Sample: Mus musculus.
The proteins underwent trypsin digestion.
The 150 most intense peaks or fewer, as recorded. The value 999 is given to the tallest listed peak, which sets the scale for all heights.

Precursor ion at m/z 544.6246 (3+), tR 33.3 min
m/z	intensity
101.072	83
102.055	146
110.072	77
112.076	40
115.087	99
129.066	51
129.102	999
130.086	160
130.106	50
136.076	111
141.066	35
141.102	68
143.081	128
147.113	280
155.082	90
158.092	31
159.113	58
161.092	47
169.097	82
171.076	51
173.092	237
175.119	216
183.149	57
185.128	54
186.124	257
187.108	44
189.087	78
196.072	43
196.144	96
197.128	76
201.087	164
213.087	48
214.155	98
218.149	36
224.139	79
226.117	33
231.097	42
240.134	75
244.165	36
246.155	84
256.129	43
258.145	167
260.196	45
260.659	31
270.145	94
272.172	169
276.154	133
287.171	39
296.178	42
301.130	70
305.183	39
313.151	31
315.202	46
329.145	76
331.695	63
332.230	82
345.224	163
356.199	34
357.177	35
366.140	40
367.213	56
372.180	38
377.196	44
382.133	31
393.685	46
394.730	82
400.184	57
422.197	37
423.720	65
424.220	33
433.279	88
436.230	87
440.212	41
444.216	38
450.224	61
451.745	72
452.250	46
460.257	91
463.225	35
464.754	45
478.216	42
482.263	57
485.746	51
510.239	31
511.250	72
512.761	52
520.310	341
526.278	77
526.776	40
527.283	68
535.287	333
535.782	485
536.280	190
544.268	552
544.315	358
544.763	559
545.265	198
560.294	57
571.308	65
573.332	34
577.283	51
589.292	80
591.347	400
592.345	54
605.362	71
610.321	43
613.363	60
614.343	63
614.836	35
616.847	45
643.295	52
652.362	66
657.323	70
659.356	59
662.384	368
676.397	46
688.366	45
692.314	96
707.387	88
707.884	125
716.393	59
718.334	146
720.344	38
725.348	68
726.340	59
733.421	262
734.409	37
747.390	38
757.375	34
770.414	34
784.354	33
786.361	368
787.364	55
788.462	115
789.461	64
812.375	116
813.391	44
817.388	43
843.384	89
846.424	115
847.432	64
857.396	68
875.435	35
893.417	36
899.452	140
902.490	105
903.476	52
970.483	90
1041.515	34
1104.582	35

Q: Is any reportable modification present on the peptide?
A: Yes, record carbamidomethylation on K14.

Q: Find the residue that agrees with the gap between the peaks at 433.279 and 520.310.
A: gap=87.031; residue=serine (S); residue mass=87.032

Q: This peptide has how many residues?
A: Residues: 15.

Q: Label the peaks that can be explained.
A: 101.072 -> imm(Q) | 102.055 -> imm(E) | 129.102 -> y(1)-H2O | 130.086 -> y(1)-NH3 | 130.106 -> y(1)-H2O isotope | 147.113 -> y(1) | 173.092 -> a(2) | 201.087 -> b(2) | 256.129 -> b(5)-NH3 2+ | 260.659 -> y(4) 2+ | 287.171 -> y(5)-H2O 2+ | 296.178 -> y(5) 2+ | 315.202 -> y(2)-NH3 | 329.145 -> b(3) | 331.695 -> y(6) 2+ | 332.230 -> y(2) | 367.213 -> y(7) 2+ | 393.685 -> b(7) 2+ | 400.184 -> b(4) | 433.279 -> y(3) | 450.224 -> b(8) 2+ | 485.746 -> b(9) 2+ | 511.250 -> b(5)-NH3 | 520.310 -> y(4) | 573.332 -> y(5)-H2O | 591.347 -> y(5) | 592.345 -> y(5) isotope | 616.847 -> y(11) 2+ | 652.362 -> y(12) 2+ | 657.323 -> b(6) | 662.384 -> y(6) | 707.387 -> y(13)-H2O 2+ | 707.884 -> y(13)-NH3 2+ | 716.393 -> y(13) 2+ | 733.421 -> y(7) | 786.361 -> b(7) | 787.364 -> b(7) isotope | 899.452 -> b(8) | 970.483 -> b(9) | 1041.515 -> b(10) | 1104.582 -> y(10)

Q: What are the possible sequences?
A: AEQAKEEIAAASTK(cam)K
Est. probability: 90%

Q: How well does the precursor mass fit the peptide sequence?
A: The m/z should be 544.6248 in theory, so the error is -0.4 ppm.

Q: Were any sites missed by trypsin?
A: Count: 1. Location: after K5.

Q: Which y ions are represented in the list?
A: y1, y2, y3, y4, y5, y6, y7, y10, y11, y12 and y13.

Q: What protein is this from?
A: Triadin (Trdn, E9Q9K5), residues 420 to 434.